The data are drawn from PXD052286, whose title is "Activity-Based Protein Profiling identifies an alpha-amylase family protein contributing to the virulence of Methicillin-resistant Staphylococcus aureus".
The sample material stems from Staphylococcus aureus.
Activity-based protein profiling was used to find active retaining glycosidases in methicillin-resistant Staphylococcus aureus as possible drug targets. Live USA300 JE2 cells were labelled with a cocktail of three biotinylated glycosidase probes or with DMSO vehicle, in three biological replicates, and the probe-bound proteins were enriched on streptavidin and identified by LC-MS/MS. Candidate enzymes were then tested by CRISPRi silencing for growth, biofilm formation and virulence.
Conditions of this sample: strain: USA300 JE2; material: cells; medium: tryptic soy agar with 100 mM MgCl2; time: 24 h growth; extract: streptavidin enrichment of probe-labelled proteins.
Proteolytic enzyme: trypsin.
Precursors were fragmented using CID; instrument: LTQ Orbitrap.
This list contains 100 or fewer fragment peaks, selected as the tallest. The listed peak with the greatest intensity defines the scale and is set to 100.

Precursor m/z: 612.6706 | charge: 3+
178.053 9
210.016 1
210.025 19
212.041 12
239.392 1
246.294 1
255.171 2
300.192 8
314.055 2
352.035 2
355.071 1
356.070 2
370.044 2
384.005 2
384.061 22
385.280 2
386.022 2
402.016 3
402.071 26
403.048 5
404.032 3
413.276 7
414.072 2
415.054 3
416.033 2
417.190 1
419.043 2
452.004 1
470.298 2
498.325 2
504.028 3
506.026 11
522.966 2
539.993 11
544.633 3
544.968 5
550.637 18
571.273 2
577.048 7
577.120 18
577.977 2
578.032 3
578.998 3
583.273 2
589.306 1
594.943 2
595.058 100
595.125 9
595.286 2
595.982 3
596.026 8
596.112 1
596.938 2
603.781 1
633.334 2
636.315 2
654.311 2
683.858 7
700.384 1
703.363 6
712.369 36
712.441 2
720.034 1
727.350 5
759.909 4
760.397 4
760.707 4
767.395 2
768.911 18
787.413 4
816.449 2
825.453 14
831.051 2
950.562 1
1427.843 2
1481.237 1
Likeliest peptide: SVLIGTNTAEAHPVIASR
Conf.: 90%
Modified residues: none; Elemental formula: C79H134N24O26; Calculated monoisotopic mass: 1834.9901 Da; Explained intensity: 27%; Bond coverage: 5 of 17; Source protein: Putative formate dehydrogenase SAV2309 (SAV2309, Q931G2); Neutral mass: 1834.990 Da; Termini: one end was not made by the enzyme
Assignments:
712.37 y14 2+
550.64 y16 3+
768.91 y15 2+
825.45 y16 2+
300.19 b3
413.28 b4
683.86 y13 2+
703.36 y14-H2O 2+
760.40 y15-NH3 2+
759.91 y15-H2O 2+
385.28 a4
633.33 y12 2+
470.30 b5
816.45 y16-H2O 2+